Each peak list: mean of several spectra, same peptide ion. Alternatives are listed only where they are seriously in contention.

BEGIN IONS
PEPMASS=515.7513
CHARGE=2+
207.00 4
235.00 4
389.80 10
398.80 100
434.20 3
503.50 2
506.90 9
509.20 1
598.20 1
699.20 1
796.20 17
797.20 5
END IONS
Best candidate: YAPTQEHGK, 0.99
Mods: none; Calculated mass: 1029.4880 Da; Matched intensity: 97%; Backbone bonds with an ion: 3 of 8; Source protein: Phosphoenolpyruvate synthase (ppsA, P23538); Order taken from the database: P3-T4, Q5-K9
Fragment matches: 598.20 [y_5] | 796.20 [y_7] | 398.80 [y_7²⁺] | 434.20 [y_8²⁺] | 235.00 [b_2] | 389.80 [y_7-H2O²⁺] | 207.00 [a_2] | 506.90 [precursor-H2O²⁺] | 797.20 [y_7 iso1]

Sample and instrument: The sample comes from Escherichia coli. The peptide ions were fragmented by CID. Low-resolution MS/MS; allow 0.5 m/z on fragment masses.